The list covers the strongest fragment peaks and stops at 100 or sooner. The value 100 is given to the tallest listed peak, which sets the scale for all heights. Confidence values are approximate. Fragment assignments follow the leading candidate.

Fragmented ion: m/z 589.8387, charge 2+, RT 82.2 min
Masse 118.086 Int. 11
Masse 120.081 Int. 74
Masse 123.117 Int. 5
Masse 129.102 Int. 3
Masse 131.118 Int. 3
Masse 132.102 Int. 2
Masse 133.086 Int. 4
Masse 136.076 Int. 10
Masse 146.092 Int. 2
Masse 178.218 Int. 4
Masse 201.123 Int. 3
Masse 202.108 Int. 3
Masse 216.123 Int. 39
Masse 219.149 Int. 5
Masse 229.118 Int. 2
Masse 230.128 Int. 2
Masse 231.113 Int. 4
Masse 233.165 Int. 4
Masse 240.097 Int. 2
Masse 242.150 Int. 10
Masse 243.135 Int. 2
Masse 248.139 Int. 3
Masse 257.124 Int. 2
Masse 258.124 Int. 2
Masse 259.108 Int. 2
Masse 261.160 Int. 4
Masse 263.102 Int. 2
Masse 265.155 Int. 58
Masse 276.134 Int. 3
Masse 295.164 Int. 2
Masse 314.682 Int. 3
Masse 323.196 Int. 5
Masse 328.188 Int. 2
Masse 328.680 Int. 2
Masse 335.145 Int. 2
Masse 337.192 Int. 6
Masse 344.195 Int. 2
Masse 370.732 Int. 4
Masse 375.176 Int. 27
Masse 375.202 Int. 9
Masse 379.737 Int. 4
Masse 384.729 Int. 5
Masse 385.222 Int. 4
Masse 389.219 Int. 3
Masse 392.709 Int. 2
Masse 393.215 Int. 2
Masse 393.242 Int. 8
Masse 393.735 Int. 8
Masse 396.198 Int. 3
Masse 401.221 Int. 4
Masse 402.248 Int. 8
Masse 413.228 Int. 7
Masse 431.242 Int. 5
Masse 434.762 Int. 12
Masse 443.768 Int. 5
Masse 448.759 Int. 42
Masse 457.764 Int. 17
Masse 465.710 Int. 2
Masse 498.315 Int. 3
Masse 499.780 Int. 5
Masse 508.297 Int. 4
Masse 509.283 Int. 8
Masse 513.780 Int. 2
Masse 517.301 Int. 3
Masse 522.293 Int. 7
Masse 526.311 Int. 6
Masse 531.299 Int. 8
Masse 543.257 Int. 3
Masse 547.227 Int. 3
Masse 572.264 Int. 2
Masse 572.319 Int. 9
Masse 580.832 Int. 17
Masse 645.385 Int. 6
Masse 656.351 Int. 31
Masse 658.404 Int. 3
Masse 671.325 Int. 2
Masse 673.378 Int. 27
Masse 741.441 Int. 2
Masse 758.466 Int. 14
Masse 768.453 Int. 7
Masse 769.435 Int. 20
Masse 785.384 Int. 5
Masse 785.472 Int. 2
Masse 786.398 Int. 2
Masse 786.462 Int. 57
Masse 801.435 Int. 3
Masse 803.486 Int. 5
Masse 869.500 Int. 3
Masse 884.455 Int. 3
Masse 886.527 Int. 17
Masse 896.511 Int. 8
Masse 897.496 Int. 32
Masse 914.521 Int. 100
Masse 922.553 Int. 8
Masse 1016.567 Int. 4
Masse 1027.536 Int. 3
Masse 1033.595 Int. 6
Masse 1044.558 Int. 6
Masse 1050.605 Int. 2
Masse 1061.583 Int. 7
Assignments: 118.086 [y(1)] | 265.155 [y(2)] | 393.215 [y(3)] | 922.553 [y(7)] | 1050.605 [y(8)] | 257.124 [b(2)] | 413.228 [b(3)] | 526.311 [b(4)] | 673.378 [b(5)] | 337.192 [b(5)^2+] | 786.462 [b(6)] | 393.735 [b(6)^2+] | 914.521 [b(7)] | 457.764 [b(7)^2+] | 1061.583 [b(8)] | 531.299 [b(8)^2+] | 375.202 [y(3)-H2O] | 517.301 [y(8)-NH3^2+] | 240.097 [b(2)-NH3] | 396.198 [b(3)-NH3] | 508.297 [b(4)-H2O] | 509.283 [b(4)-NH3] | 656.351 [b(5)-NH3] | 328.188 [b(5)-H2O^2+] | 328.680 [b(5)-NH3^2+] | 768.453 [b(6)-H2O] | 769.435 [b(6)-NH3] | 384.729 [b(6)-H2O^2+] | 385.222 [b(6)-NH3^2+] | 896.511 [b(7)-H2O] | 897.496 [b(7)-NH3] | 448.759 [b(7)-H2O^2+] | 1044.558 [b(8)-NH3] | 522.293 [b(8)-H2O^2+] | 498.315 [a(4)] | 645.385 [a(5)] | 758.466 [a(6)] | 886.527 [a(7)] | 1033.595 [a(8)] | 580.832 [parent-H2O^2+] | 233.165 [int. LF-CO] | 242.150 [int. LQ] | 248.139 [int. QF-CO] | 261.160 [int. LF] | 276.134 [int. QF] | 389.219 [int. FLQ] | 120.081 [F immonium]
Shortlist:
- QQRLFLQFV, 99%
PTMs: none; Explained intensity: 73%; Bonds covered: 8 of 8; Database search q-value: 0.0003; Protein: E3 ubiquitin-protein ligase TRIP12 (TRIP12, Q14669); Protein positions: 1910-1918

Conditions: Taxon: Homo sapiens. Sample conditions: extract: HLA-I bound peptides (immunoprecipitation). Enzyme: none (no digestion step). Fragmentation: HCD; instrument: Orbitrap Fusion Lumos.